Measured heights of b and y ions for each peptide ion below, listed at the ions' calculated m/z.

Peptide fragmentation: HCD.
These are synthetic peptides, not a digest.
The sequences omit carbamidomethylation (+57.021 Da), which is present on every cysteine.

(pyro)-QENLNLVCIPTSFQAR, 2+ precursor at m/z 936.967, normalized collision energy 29
175.119 : 3 [y1]
241.082 : 2 [b2]
246.156 : 3 [y2]
355.125 : 27 [b3]
374.215 : 3 [y3]
468.209 : 27 [b4]
521.283 : 3 [y4]
582.252 : 27 [b5]
608.315 : 3 [y5]
695.336 : 90 [b6]
709.363 : 2 [y6]
794.404 : 13 [b7]
806.416 : 100 [y7]
919.500 : 20 [y8]
1079.530 : 74 [y9]
1178.599 : 38 [y10]
1291.683 : 11 [y11]
1405.726 : 7 [y12]

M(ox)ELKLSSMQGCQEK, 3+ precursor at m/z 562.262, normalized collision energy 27
147.113 : 34 [y1]
276.155 : 4 [y2]
277.085 : 7 [b2]
311.137 : 6 [y5++]
375.166 : 8 [y6++]
390.169 : 5 [b3]
403.210 : 7 [b7++]
404.214 : 8 [y3]
440.686 : 7 [y7++]
468.730 : 6 [b8++]
518.264 : 3 [b4]
532.759 : 9 [b9++]
561.270 : 4 [b10++]
564.245 : 13 [y4]
621.266 : 100 [y5]
631.348 : 4 [b5]
648.308 : 10 [y11++]
704.850 : 23 [y12++]
718.380 : 6 [b6]
749.325 : 50 [y6]
769.371 : 11 [y13++]
805.412 : 24 [b7]
880.365 : 10 [y7]
936.453 : 11 [b8]
967.397 : 4 [y8]
1054.429 : 3 [y9]
1167.513 : 4 [y10]

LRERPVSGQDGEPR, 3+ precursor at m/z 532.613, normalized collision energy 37
175.119 : 16 [y1]
270.192 : 3 [b2]
272.172 : 100 [y2]
278.172 : 5 [b4++]
399.235 : 2 [b3]
448.259 : 3 [b8++]
458.236 : 21 [y4]
512.288 : 4 [b9++]
555.336 : 3 [b4]
569.802 : 51 [b10++]
573.263 : 10 [y5]
598.313 : 14 [b11++]
599.302 : 3 [y11++]
662.834 : 60 [b12++]
663.823 : 13 [y12++]
701.321 : 2 [y6]
711.360 : 2 [b13++]
758.343 : 5 [y7]
845.375 : 7 [y8]
1041.496 : 3 [y10]

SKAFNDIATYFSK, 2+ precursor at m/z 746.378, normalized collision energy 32
147.113 : 20 [y1]
216.134 : 100 [b2]
234.145 : 61 [y2]
287.171 : 44 [b3]
381.213 : 46 [y3]
434.240 : 16 [b4]
474.743 : 2 [b9++]
544.277 : 35 [y4]
548.283 : 5 [b5]
645.324 : 40 [y5]
663.310 : 13 [b6]
702.862 : 15 [y12++]
716.361 : 56 [y6]
776.394 : 8 [b7]
829.445 : 31 [y7]
847.431 : 6 [b8]
944.472 : 26 [y8]
948.479 : 10 [b9]
1058.515 : 46 [y9]
1111.542 : 11 [b10]
1205.584 : 48 [y10]
1258.610 : 10 [b11]
1276.621 : 69 [y11]
1345.642 : 2 [b12]

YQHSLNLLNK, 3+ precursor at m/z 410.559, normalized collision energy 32
147.113 : 40 [y1]
215.098 : 5 [b3++]
244.166 : 2 [y4++]
258.614 : 7 [b4++]
261.156 : 100 [y2]
372.177 : 4 [b6++]
374.240 : 63 [y3]
428.719 : 2 [b7++]
429.188 : 39 [b3]
469.775 : 5 [y8++]
487.324 : 28 [y4]
516.220 : 21 [b4]
601.367 : 19 [y5]
629.304 : 12 [b5]
714.451 : 3 [y6]
743.347 : 21 [b6]
801.483 : 10 [y7]
856.431 : 7 [b7]

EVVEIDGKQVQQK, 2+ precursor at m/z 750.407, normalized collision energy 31
147.113 : 10 [y1]
229.118 : 100 [b2]
275.171 : 11 [y2]
328.187 : 28 [b3]
403.230 : 13 [y3]
408.240 : 5 [y7++]
457.229 : 43 [b4]
465.754 : 5 [y8++]
502.298 : 15 [y4]
522.296 : 15 [y9++]
570.313 : 7 [b5]
586.817 : 26 [y10++]
613.325 : 5 [b11++]
630.357 : 15 [y5]
636.351 : 64 [y11++]
677.354 : 2 [b12++]
685.340 : 3 [b6]
685.886 : 7 [y12++]
758.452 : 7 [y6]
815.473 : 36 [y7]
870.457 : 3 [b8]
930.500 : 66 [y8]
998.515 : 5 [b9]
1043.584 : 39 [y9]
1097.584 : 8 [b10]
1172.627 : 36 [y10]
1225.642 : 5 [b11]
1271.695 : 16 [y11]
1353.701 : 2 [b12]

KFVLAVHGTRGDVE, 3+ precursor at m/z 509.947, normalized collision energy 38
148.060 : 38 [y1]
276.171 : 4 [b2]
375.239 : 5 [b3]
398.247 : 1 [b7++]
435.707 : 80 [y8++]
485.241 : 11 [y9++]
488.323 : 3 [b4]
520.760 : 16 [y10++]
559.360 : 12 [b5]
575.278 : 3 [y5]
577.302 : 29 [y11++]
626.836 : 11 [y12++]
658.429 : 7 [b6]
676.326 : 10 [y6]
700.370 : 8 [y13++]
733.348 : 100 [y7]
870.406 : 75 [y8]
969.475 : 22 [y9]
1040.512 : 28 [y10]
1153.596 : 18 [y11]
1252.664 : 1 [y12]